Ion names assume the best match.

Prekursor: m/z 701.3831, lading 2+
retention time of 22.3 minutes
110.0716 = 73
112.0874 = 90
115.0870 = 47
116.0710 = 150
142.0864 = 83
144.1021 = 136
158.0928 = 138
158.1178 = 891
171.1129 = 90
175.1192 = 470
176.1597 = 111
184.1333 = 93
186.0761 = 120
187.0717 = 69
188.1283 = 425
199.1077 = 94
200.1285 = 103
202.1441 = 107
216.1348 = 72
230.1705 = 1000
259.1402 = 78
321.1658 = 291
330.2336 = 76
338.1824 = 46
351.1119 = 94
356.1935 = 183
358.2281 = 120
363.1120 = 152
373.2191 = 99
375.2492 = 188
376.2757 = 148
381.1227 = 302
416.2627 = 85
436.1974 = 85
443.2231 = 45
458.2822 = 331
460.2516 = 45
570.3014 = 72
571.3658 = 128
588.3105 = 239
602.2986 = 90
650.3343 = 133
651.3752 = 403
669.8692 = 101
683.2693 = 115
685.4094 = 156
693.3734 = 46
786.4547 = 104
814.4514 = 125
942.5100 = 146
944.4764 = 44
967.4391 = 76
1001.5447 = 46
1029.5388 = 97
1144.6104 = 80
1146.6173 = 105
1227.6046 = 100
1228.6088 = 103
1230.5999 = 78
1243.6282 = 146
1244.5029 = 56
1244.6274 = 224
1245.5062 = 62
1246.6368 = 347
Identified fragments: 112.09 immonium R-NH3; 158.09 y1-NH3; 175.12 y1; 230.17 cleaved tag; 259.14 y2-NH3; 356.19 y3-NH3; 373.22 y3; 443.22 y4-NH3; 458.28 b1; 460.25 y4; 570.30 y5-H2O; 571.37 b2; 588.31 y5; 685.41 b3; 786.45 a4; 814.45 b4; 942.51 b5; 944.48 y8; 1001.54 a6; 1029.54 b6
What it could be:
- (tmt)-K(succ)LNEQSPTR - 0.90
Modifications: a TMT 6/10/11-plex tag on the N-terminus and succinylation on K1 | Cleavages seen: 7 of 8 | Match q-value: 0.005 | Taxon: Mus musculus | Observed mass: 1400.752 Da

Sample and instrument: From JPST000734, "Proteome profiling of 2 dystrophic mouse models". Sample origin: Mus musculus. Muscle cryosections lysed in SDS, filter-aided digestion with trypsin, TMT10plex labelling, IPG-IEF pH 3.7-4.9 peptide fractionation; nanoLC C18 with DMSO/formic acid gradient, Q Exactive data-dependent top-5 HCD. Sample details: strain: C57BL/6 background; material: tibialis anterior muscle; health: mixed: healthy and Duchenne muscular dystrophy models; time: 80 weeks of age; multiplexed genotypes: wild type, mdx, mdx52 (3 mice each); fraction: IEF fraction 49. The digest was prepared with trypsin. Which instrument and fragmentation? Q Exactive and HCD.